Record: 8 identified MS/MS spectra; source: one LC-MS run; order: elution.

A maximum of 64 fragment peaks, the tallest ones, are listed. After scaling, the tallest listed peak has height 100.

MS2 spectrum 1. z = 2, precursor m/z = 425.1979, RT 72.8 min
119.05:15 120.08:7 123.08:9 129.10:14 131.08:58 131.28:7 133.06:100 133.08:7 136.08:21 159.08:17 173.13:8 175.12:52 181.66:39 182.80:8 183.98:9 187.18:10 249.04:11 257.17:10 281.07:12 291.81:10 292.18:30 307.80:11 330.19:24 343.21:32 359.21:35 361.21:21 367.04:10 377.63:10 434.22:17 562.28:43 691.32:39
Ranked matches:
1) SAEGAC(cam)VR, probability 95%
Fragment matches: {"131.08": "a2", "159.08": "b2", "175.12": "y1", "434.22": "y3", "562.28": "y5", "691.32": "y6"}

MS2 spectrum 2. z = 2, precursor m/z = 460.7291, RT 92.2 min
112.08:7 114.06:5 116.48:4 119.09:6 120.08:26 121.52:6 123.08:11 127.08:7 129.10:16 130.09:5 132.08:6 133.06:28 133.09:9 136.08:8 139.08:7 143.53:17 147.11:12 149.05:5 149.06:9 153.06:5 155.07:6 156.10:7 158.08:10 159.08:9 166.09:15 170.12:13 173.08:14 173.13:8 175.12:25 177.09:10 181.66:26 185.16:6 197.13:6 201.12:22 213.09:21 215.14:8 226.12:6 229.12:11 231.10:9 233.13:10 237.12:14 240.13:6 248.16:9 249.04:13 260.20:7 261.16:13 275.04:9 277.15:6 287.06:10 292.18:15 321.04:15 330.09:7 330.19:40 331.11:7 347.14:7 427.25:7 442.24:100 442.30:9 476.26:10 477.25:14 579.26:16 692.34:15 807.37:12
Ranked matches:
1) IDISAC(cam)NK, probability 90%
Fragment matches: {"129.10": "y1-H2O", "130.09": "y1-NH3", "147.11": "y1", "201.12": "a2", "229.12": "b2", "261.16": "y2", "579.26": "y5", "692.34": "y6", "807.37": "y7"}

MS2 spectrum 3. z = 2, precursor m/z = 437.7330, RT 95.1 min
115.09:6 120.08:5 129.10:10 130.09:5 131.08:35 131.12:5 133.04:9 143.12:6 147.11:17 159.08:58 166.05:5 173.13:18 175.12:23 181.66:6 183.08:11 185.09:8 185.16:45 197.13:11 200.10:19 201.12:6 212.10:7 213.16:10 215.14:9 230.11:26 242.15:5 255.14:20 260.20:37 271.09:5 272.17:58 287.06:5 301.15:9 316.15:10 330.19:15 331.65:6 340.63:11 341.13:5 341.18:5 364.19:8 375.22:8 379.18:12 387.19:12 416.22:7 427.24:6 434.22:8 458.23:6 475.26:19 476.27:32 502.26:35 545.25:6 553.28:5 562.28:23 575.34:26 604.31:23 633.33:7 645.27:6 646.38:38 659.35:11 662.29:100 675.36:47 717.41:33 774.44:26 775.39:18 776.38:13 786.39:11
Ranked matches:
1) AQLQQMR, probability 90%
Fragment matches: {"175.12": "y1", "183.08": "b2-NH3", "200.10": "b2", "434.22": "y3", "545.25": "y4-NH3", "562.28": "y4", "675.36": "y5", "786.39": "y6-NH3"}
Apparently also in the isolation window: TGAAVTDIK/2 at m/z 438.25, with y1 147.11, b2 159.08, b3 230.11, y2 260.20, b4 301.15, y3 375.22, y4 476.27, y5 575.34, y6 646.38, y8 774.44

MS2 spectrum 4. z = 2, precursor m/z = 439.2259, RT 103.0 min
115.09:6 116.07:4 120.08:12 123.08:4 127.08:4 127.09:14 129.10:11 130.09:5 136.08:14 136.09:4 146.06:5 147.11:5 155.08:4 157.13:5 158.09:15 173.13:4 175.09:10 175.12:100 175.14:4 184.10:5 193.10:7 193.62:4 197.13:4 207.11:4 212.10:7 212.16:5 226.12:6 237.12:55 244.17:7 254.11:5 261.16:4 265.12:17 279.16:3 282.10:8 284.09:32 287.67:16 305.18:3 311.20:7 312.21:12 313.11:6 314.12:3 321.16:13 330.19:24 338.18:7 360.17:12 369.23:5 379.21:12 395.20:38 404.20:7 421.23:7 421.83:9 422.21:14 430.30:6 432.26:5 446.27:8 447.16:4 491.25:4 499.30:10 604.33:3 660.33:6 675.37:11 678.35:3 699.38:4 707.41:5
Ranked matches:
1) AMALGEASK, probability 98%
Fragment matches: {"129.10": "y1-H2O", "130.09": "y1-NH3", "147.11": "y1", "175.09": "a2", "237.12": "y5-H2O 2+", "305.18": "y3", "338.18": "y7 2+", "491.25": "y5", "604.33": "y6", "675.37": "y7"}

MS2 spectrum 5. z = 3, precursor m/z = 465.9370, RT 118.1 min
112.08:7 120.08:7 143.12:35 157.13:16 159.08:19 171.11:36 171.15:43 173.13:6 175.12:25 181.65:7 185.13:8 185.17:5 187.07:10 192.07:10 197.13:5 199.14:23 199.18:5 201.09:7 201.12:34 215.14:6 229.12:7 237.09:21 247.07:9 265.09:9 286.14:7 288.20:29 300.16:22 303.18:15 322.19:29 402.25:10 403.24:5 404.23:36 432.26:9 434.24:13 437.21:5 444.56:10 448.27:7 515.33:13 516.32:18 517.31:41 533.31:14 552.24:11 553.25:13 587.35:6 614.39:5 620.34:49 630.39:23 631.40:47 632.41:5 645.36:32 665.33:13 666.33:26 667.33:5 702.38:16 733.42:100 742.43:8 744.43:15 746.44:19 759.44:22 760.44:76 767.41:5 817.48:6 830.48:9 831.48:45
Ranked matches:
1) IADVAPTNVIVQR, probability 90%
Fragment matches: {"157.13": "a2", "175.12": "y1", "185.13": "b2", "300.16": "b3", "303.18": "y2", "402.25": "y3", "515.33": "y4"}
Apparently also in the isolation window: VAELITGAR/2 at m/z 465.27, with b2 171.11, y4 404.23, y5 517.31, y6 630.39, y7 759.44, y8 830.48

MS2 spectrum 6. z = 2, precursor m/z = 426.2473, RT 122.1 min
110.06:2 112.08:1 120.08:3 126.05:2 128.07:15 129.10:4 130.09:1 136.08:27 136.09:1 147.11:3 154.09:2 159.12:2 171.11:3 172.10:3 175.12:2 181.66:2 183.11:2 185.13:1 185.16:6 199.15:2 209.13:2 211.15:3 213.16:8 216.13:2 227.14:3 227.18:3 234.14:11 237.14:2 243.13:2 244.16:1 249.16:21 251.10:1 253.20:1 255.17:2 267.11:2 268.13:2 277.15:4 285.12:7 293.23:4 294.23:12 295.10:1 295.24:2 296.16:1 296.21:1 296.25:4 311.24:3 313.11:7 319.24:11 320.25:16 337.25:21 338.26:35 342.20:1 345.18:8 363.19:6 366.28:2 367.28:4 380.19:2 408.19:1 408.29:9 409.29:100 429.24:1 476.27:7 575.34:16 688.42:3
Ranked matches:
1) YIVLESK, probability 99%
Fragment matches: {"129.10": "y1-H2O", "130.09": "y1-NH3", "136.08": "immonium Y", "147.11": "y1", "216.13": "y2-H2O", "234.14": "y2", "249.16": "a2", "277.15": "b2", "342.20": "int(VLE)", "345.18": "y3-H2O", "363.19": "y3", "429.24": "int(VLES)", "476.27": "y4", "575.34": "y5", "688.42": "y6"}

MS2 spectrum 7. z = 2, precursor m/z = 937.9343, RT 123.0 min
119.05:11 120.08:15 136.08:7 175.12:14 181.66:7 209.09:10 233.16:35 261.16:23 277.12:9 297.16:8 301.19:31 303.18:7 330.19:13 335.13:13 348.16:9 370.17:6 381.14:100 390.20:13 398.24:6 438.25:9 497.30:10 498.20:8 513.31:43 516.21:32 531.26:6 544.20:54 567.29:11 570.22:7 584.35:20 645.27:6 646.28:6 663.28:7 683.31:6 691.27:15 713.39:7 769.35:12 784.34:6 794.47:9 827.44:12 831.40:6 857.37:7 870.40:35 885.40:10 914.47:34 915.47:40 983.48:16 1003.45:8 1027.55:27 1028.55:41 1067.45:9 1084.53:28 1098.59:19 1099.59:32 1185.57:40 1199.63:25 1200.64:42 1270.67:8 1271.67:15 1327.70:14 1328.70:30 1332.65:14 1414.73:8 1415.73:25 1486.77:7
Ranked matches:
1) (pyro)-QPGDYFTTITSDQHPGK, probability 90%
Fragment matches: {"120.08": "immonium F", "136.08": "immonium Y", "209.09": "b2", "301.19": "y3", "381.14": "b4", "438.25": "y4", "516.21": "a5", "544.20": "b5", "663.28": "a6", "691.27": "b6"}
Apparently also in the isolation window: LFEASGATALSNEAPIQR/2 at m/z 937.98, with y1 175.12, b2 261.16, y2 303.18, b3 390.20, y4 513.31, y5 584.35, y6 713.39, y7 827.44, y8 914.47, y9 1027.55, y10 1098.59, y11 1199.63, y12 1270.67, y13 1327.70, y14 1414.73

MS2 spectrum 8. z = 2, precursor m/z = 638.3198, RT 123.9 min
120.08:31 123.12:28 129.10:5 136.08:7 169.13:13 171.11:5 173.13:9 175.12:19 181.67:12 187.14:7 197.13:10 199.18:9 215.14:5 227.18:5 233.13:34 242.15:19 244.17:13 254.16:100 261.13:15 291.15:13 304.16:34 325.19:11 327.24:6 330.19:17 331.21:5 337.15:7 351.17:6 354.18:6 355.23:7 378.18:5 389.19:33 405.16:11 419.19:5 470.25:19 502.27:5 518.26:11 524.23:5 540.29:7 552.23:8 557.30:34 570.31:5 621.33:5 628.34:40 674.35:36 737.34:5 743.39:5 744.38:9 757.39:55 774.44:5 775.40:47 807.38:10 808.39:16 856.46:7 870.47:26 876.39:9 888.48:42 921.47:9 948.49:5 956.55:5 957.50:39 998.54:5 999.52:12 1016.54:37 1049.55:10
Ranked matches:
1) GGGFSLEAPEGVR, probability 99%
Fragment matches: {"120.08": "immonium F", "175.12": "y1", "331.21": "y3", "470.25": "y9-H2O 2+", "540.29": "y5-NH3", "557.30": "y5", "628.34": "y6", "757.39": "y7", "870.47": "y8", "957.50": "y9"}
Apparently also in the isolation window: M(ox)LQLTGVVDER/2 at m/z 638.83, with b2 261.13, y2 304.16, b3 389.19, y3 419.19, b4 502.27, y4 518.26, y6 674.35, y7 775.40, y8 888.48, y9 1016.54

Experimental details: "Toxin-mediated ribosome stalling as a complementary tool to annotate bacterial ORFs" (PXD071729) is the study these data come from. Sample from Mycobacterium tuberculosis H37Rv. The study uses induction of the ribosome-stalling toxin VapC4 in Mycobacterium tuberculosis to find newly synthesized proteins and help annotate open reading frames. A vapC4 expression plasmid was induced (or not) with anhydrotetracycline in a parental strain and a vapBC4 deletion strain, and nascent proteins were labelled and enriched. Cultures induced with anhydrotetracycline 36 h, labelled with azidohomoalanine 12 h; newly synthesized proteins captured on alkyne click-chemistry resin, on-column trypsin digestion; label-free LC-MS/MS on Orbitrap Eclipse. Protein digestion was performed with trypsin. Data were collected on Orbitrap Eclipse.